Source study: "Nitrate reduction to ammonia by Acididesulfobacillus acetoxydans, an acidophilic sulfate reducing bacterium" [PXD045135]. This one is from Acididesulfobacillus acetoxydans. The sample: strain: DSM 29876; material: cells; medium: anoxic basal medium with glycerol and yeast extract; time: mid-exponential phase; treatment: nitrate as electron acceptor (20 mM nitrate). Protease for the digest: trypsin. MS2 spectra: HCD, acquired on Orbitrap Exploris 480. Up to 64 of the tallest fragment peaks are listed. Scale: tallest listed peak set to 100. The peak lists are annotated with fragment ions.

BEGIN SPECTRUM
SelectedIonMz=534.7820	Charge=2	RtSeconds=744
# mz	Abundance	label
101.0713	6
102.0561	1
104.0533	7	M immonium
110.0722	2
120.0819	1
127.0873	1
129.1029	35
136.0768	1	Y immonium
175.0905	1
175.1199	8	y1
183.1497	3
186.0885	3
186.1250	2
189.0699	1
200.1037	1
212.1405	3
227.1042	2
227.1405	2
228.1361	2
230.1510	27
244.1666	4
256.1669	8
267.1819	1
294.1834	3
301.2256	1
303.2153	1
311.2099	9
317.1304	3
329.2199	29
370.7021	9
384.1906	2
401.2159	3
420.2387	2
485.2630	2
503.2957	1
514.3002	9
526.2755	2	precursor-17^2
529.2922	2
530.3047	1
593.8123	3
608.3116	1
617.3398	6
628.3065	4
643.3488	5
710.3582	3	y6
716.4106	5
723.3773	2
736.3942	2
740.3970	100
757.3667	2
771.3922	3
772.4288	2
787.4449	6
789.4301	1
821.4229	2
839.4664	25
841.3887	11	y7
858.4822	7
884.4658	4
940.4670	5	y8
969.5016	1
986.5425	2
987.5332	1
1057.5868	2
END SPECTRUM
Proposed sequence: KVMSLYGDR (0.90)
Modified residues: none
Formula: C46H77N13O14S
Precursor error: +5.7 ppm
Matched intensity: 9%
Cleavages seen: 4 of 8
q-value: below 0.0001
Protein: tRNA modification GTPase MnmE (mnmE, A0A8S0XUX2)
Location: 320-328
Likely also present: MGQVEAQAAVNAEKR [z=3] - b2 189.0699, y2 303.2153, b3 317.1304, y4 503.2957, y5 617.3398, y7 787.4449, y8 858.4822, y9 986.5425